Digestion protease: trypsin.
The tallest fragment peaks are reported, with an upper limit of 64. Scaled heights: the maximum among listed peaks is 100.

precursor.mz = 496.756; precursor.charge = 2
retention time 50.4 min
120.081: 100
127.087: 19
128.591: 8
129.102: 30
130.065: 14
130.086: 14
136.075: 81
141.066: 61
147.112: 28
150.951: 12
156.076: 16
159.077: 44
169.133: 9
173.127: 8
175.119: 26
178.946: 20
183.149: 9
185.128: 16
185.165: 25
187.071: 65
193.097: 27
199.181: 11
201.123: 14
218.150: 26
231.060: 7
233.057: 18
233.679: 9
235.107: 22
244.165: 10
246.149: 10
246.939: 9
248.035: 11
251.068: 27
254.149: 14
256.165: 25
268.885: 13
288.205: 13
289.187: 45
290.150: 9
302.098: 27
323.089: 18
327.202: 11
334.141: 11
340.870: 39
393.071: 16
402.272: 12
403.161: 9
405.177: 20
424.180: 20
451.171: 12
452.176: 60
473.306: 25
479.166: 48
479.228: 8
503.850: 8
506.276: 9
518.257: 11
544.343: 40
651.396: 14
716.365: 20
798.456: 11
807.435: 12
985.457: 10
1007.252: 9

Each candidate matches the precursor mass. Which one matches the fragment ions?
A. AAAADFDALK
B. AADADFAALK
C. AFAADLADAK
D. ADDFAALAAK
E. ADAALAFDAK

Selected: D, ADDFAALAAK.

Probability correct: 99%
Identified fragments:
147.11 → y1 +K
218.15 → y2 +A
289.19 → y3 +A
402.27 → y4 +L
473.31 → y5 +A
544.34 → y6 +A
187.07 → b2 +AD
302.10 → b3 +D
129.10 → y1-18
130.09 → y1-17
201.12 → y2-17
159.08 → a2
256.17 → AAL internal
290.15 → FAA internal
327.20 → AALA internal
334.14 → DFA internal
405.18 → DFAA internal
120.08 → imm F